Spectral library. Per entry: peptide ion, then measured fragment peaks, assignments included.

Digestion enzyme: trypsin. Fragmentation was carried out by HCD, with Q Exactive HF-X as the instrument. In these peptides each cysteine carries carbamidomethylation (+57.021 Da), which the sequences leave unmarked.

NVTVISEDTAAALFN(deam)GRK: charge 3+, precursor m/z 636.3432
101.073, 10
104.055, 8
120.083, 21 [F immonium]
127.088, 7
129.104, 11 [y1-H2O]
130.088, 5 [y1-NH3]
133.088, 13
136.077, 11
141.104, 12
147.115, 9 [y1]
169.100, 13
173.131, 21 [internal VT-CO]
175.122, 5
185.167, 11 [internal VI-CO]
186.126, 100 [a2]
187.147, 7
201.126, 33 [internal VT]
206.102, 6
213.163, 7 [internal VI]
214.121, 36 [b2]
215.143, 11
229.122, 6
243.137, 8
244.169, 9
251.125, 22
258.112, 7
276.138, 5
279.121, 5
297.160, 21 [b3-H2O]
300.928, 6
310.180, 5
314.211, 5 [internal TVI]
315.169, 11 [b3]
360.239, 22 [y3]
367.201, 5
396.230, 12 [b4-H2O]
407.180, 5
475.268, 22 [y4]
514.295, 19
514.796, 25
518.325, 5
526.315, 9
527.325, 5 [b5]
536.966, 7
537.308, 7
570.314, 12
622.339, 18 [y5]
684.380, 11
690.850, 23 [y13^2+]
735.423, 14 [y6]
747.393, 32 [y14^2+]
750.389, 5
767.461, 5
796.927, 13 [y15^2+]
806.461, 16 [y7]
847.448, 28 [y16^2+]
877.501, 15 [y8]
948.537, 9 [y9]
1027.582, 15
1028.583, 21
1049.586, 7 [y10]
1157.618, 6
1164.608, 7 [y11]
1380.693, 11 [y13]
Chance of being right: 99%

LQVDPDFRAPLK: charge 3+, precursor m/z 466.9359
113.073, 19
120.083, 9 [F immonium]
129.104, 21 [y1-H2O]
130.088, 17 [y1-NH3]
131.120, 29
136.078, 57
143.120, 9
147.115, 29 [y1]
157.136, 10
161.077, 10
169.100, 4 [internal AP]
171.115, 4
178.089, 4
183.115, 6
185.131, 6
187.111, 7 [internal VD-CO]
187.147, 4
189.072, 5
200.142, 7
208.100, 6
211.112, 4
213.090, 8 [internal DP]
215.105, 9 [internal VD]
223.111, 14
225.126, 12 [b2-NH3]
242.153, 30 [b2]
243.134, 4
246.184, 12
249.162, 5
251.106, 5
260.200, 5 [y2]
277.122, 4
325.155, 4
357.254, 3 [y3]
364.155, 4
366.236, 33 [y6^2+]
407.270, 4
424.192, 4
425.268, 4
463.272, 4 [y8-H2O^2+]
472.278, 100 [y8^2+]
511.225, 3
529.792, 13 [y9^2+]
536.317, 5
579.326, 13 [y10^2+]
585.357, 6
620.338, 3
634.351, 7 [y11-H2O^2+]
634.846, 18 [y11-NH3^2+]
643.357, 4 [y11^2+]
666.367, 3
683.384, 15
684.360, 6
731.466, 13 [y6]
752.407, 4
769.438, 3
770.418, 24
779.452, 4
797.447, 13
846.493, 6 [y7]
908.495, 5
912.455, 3
943.550, 17 [y8]
1058.575, 5 [y9]
Chance of being right: 99%

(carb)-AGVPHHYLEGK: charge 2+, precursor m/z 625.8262
110.073, 2 [H immonium]
129.104, 6 [y1-H2O]
130.087, 1 [y1-NH3]
139.023, 10
147.115, 2 [y1]
172.074, 5 [b2]
186.126, 2 [y2-H2O]
200.142, 1
204.137, 7 [y2]
207.127, 1
214.121, 1
235.122, 4
243.148, 7 [a3]
249.101, 1
267.112, 2
271.143, 4 [b3]
315.170, 1 [y3-H2O]
333.181, 1 [y3]
350.056, 4
365.199, 3
372.184, 2 [internal PHH]
385.094, 100
387.092, 3
425.257, 4
434.262, 4
442.231, 2 [y7^2+]
447.217, 2
478.285, 3
481.753, 2 [y8-H2O^2+]
488.327, 2
490.758, 14 [y8^2+]
568.803, 1 [y10^2+]
591.369, 1
601.409, 2
604.322, 8
609.333, 2 [y5]
617.313, 2 [precursor-NH3^2+]
746.395, 6 [y6]
751.375, 1
777.379, 2 [internal PHHYLE]
825.440, 2
849.494, 1
865.455, 4
866.472, 11
867.514, 51
883.449, 1 [y7]
938.527, 1
962.493, 1 [y8-H2O]
980.509, 14 [y8]
Chance of being right: 85%

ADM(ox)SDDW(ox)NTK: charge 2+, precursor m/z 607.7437
104.055, 10 [M immonium]
110.073, 9
129.104, 100 [y1-H2O]
130.088, 20 [y1-NH3]
141.068, 16
147.115, 48 [y1]
159.079, 16 [a2]
175.121, 12
184.110, 12
187.074, 24 [b2]
209.094, 38
217.293, 9
217.313, 9
226.121, 31
243.149, 23
248.164, 20 [y2]
263.074, 11
270.111, 13 [b3-CH4SO]
294.152, 19
300.925, 26
334.111, 17 [b3]
354.181, 18
362.209, 17 [y3]
372.192, 22
418.018, 14
425.191, 13
469.171, 12
482.708, 15 [y8-CH4SO^2+]
506.213, 10
514.710, 12 [y8^2+]
524.748, 15
527.314, 17
540.219, 12
551.757, 17
554.236, 13
556.745, 23
559.318, 33
559.813, 20
564.285, 14 [y4]
566.740, 10
567.266, 16
568.269, 28
575.744, 10 [precursor-CH4SO^2+]
576.248, 12 [precursor-CH4SO^2+ 13C]
576.779, 49
591.264, 9
591.762, 12
599.273, 10
600.263, 35
631.331, 10
655.387, 27
679.312, 24 [y5]
682.295, 13
705.299, 10
719.384, 16
781.365, 30
794.337, 27 [y6]
841.434, 10
845.364, 46
863.360, 18 [y7-H2O]
881.377, 74 [y7]
892.386, 9
910.406, 36
974.407, 41
Chance of being right: 90%